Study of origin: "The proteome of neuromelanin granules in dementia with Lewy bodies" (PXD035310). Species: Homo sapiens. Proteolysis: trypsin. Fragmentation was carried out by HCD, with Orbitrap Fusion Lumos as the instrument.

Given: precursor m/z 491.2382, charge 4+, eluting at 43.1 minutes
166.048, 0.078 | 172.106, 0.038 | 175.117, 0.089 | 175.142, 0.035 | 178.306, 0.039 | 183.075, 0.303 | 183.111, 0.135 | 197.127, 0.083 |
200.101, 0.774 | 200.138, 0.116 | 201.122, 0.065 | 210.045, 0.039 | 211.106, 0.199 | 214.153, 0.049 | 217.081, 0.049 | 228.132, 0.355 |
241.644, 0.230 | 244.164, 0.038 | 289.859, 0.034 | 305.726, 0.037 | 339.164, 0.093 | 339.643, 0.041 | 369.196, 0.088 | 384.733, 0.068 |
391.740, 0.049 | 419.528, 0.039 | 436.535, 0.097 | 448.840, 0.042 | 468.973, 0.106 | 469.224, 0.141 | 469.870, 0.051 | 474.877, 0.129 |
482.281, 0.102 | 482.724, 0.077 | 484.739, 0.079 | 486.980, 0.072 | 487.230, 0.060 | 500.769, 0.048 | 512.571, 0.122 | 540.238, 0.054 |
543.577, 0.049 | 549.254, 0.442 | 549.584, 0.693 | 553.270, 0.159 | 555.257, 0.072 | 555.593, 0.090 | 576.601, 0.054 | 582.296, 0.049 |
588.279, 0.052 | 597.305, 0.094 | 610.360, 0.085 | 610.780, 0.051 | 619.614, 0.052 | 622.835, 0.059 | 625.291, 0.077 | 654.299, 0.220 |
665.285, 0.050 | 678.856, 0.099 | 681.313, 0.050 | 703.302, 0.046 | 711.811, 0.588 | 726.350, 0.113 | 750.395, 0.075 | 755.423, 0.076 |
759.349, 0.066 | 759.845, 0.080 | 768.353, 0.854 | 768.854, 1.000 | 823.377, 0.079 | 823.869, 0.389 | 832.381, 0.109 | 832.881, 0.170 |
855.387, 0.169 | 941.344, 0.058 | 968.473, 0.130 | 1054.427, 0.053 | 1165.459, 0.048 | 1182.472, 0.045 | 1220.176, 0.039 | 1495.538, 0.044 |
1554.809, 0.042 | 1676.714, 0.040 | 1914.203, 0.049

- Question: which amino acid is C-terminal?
  Arginine, written R.

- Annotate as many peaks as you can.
  172.11: a2, 175.12: y1, 183.08: b2-NH3, 200.10: b2, 200.14: internal QV-CO, 228.13: internal QV, 241.64: y3^2, 369.20: y2, 436.54: y10^3, 474.88: y11^3, 482.28: y3, 484.74: y7^2, 486.98: p-NH3^4, 487.23: p-NH3^4 iso1, 512.57: y12^3, 553.27: y8^2, 555.26: y13^3, 555.59: y13^3 iso1, 588.28: y14^3, 597.31: y4, 610.78: y9^2, 654.30: y10^2, 703.30: y11-NH3^2, 711.81: y11^2, 726.35: y5, 759.35: y12-H2O^2, 759.85: y12-NH3^2, 768.35: y12^2, 768.85: y12^2 iso1, 823.38: y13-H2O^2, 823.87: y13-NH3^2, 832.38: y13^2, 832.88: y13^2 iso1, 855.39: y6, 968.47: y7

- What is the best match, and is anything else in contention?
  AQVQLDSDHLEEDIH[Carbamidomethyl]R (confidence 90%)

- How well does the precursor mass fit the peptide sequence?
  Using the theoretical m/z of 491.2382, one obtains an error of -0.1 ppm.

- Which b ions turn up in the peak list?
  b2.